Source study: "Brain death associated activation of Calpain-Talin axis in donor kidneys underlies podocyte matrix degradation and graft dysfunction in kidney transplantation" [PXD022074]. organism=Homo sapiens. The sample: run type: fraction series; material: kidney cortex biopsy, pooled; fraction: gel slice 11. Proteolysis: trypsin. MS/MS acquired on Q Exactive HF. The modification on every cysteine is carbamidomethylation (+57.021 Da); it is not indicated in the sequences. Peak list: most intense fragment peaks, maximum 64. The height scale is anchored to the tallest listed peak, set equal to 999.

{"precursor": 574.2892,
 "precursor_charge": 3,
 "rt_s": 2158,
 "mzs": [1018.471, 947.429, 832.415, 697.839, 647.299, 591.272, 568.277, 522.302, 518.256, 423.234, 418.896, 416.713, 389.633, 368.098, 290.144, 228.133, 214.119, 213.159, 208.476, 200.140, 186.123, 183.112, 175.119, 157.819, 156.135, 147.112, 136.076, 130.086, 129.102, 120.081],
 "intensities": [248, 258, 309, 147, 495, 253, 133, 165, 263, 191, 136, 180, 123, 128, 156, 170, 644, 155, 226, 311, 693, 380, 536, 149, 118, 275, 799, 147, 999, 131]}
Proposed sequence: QVVNVYADGKEVEDR (prob. 0.99)
Elemental formula: C73H117N21O27
Monoisotopic mass: 1719.8428 Da
Error: +1.7 ppm
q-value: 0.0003
Residues whose order the peaks leave open: Q1-V2, N4-V5, G9-K10, V12-E13
Peak labels:
136.076: immonium Y
175.119: y1
186.123: internal GK
200.140: a2
214.119: internal VN
228.133: b2
290.144: y2
416.713: y7²⁺
423.234: b4-H2O
518.256: y4
522.302: b5-H2O
568.277: prec-H2O³⁺
591.272: y10²⁺
647.299: y5
697.839: y12²⁺
832.415: y7
947.429: y8
1018.471: y9